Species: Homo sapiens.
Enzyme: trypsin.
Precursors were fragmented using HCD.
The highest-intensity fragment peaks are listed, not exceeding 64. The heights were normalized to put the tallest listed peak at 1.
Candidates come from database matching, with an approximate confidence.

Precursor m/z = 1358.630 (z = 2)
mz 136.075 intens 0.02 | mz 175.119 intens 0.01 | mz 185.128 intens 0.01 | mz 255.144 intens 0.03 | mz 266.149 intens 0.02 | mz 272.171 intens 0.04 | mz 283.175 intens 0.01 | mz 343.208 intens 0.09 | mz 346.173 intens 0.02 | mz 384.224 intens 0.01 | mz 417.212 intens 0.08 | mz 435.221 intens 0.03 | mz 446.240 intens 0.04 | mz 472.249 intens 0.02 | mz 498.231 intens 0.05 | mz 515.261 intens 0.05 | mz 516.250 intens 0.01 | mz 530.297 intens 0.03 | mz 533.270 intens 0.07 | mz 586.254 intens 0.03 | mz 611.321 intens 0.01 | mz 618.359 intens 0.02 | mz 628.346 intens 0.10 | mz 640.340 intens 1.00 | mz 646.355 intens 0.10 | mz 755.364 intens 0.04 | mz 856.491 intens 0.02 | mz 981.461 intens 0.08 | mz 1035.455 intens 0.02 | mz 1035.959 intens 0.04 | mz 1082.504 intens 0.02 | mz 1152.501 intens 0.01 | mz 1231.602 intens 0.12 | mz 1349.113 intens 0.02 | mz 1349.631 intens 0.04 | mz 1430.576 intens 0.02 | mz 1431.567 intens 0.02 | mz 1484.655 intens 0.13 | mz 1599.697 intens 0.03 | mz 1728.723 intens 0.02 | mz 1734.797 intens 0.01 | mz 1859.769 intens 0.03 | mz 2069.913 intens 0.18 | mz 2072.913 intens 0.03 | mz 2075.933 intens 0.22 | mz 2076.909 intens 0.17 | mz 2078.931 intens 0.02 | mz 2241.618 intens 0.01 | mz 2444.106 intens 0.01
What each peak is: 640.34 is y6 | 2069.91 is y21 | 2076.91 is b21 | 1484.66 is y16 | 343.21 is y3 | 981.46 is y9 | 755.36 is y7 | 272.17 is y2 | 1035.96 is y21++ iso1 | 1599.70 is y17 | 435.22 is int. AIYS | 255.14 is y2-NH3 | 1859.77 is y19 | 586.25 is int. PIMED | 1035.46 is y21++ | 266.15 is b3-H2O | 1082.50 is y10 | 472.25 is y4 | 136.08 is Imm-Y | 1728.72 is y18 | 175.12 is y1 | 185.13 is int. AI
Best hit: [Acetyl]-GAIYSIPIMEDGGGGSSTPEDPAEAPR - confident
PTMs: acetylation on the N-terminus
Theoretical neutral mass: 2715.2334 Da
Taxon: Homo sapiens